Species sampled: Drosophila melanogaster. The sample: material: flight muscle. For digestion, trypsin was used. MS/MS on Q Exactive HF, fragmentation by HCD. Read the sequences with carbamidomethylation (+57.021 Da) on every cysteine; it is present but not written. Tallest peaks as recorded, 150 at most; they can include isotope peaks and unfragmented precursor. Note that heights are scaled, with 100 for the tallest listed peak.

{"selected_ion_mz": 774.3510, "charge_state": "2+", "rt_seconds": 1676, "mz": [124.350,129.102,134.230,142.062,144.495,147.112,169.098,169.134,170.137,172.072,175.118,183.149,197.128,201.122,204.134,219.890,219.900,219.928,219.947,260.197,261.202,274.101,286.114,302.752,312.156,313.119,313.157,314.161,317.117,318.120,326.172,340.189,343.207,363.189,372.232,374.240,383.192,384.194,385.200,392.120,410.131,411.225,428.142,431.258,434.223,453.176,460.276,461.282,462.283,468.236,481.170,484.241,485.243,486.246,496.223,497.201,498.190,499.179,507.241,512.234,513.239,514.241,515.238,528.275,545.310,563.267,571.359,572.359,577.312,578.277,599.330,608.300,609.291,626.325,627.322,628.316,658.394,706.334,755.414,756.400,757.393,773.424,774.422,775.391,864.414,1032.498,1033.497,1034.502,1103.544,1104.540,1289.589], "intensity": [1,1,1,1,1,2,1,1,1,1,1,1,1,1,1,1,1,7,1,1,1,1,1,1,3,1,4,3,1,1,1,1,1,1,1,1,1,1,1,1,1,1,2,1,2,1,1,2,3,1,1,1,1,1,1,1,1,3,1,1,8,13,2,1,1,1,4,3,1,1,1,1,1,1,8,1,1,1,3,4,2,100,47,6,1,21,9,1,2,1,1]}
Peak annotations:
* 147.11 = y1
* 204.13 = y2
* 507.24 = y5
* 578.28 = y6
* 706.33 = y8
* 864.41 = y10
* 1032.50 = y12
* 1103.54 = y13
* 1289.59 = y15
* 172.07 = b2
* 129.10 = y1-18
* 428.14 = b5-17
* 498.19 = b6-18
* 499.18 = b6-17
* 274.10 = internal SDA
* 1033.50 = y12 isotope
* 1034.50 = y12 2nd isotope
* 1104.54 = y13 isotope
Suggested sequence: NGSDAAPASAGAATSDGK
Match confidence: 0.99
Alternatives: none close
Modified residues: none
Chemical formula: C60H98N20O28
Calculated mass: 1546.6859 Da
Mass error: +1.0 ppm
Share of listed intensity explained: 16%
Cleavages seen: 10 of 17
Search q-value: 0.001
Precursor neutral mass: 1546.687 Da